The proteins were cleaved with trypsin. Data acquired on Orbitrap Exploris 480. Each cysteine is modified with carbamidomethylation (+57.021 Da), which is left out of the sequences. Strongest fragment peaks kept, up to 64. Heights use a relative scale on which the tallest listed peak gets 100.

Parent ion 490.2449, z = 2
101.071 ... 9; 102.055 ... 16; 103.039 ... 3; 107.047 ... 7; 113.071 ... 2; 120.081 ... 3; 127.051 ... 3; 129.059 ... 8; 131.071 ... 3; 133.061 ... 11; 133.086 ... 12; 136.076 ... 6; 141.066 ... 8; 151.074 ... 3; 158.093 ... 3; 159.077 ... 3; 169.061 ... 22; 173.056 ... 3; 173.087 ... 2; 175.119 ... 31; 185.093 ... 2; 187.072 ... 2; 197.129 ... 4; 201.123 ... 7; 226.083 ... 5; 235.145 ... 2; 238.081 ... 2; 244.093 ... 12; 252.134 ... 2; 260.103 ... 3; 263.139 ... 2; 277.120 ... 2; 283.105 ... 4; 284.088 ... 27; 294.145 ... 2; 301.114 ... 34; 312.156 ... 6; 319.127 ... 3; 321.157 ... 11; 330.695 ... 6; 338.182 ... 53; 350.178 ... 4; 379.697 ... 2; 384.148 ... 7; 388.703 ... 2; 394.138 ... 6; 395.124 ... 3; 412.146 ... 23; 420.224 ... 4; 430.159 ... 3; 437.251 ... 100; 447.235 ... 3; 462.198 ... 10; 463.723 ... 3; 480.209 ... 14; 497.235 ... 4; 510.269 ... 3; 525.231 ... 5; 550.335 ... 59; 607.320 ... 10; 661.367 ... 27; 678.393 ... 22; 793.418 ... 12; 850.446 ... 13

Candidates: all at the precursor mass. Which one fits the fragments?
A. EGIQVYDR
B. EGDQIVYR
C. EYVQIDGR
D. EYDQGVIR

Which one? B, EGDQIVYR. A count of matched b and y ions gives 4 for A, 9 for B, 2 for C and 2 for D.

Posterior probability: 0.99
Marked peaks:
437.251 y3
550.335 y4
338.182 y2
301.114 internal-GDQ
175.119 y1
661.367 y5-NH3
284.088 b3-H2O
412.146 b4-H2O
169.061 b2-H2O
678.393 y5
102.055 a1
850.446 y7
793.418 y6
244.093 internal-DQ
321.157 y2-NH3
101.071 Imm-Q
136.076 Imm-Y
525.231 b5-H2O
420.224 y3-NH3
158.093 y1-NH3
430.159 b4
173.056 internal-GD
159.077 a2
388.703 y6-NH3^2
235.145 internal-VY-CO
187.072 b2
263.139 internal-VY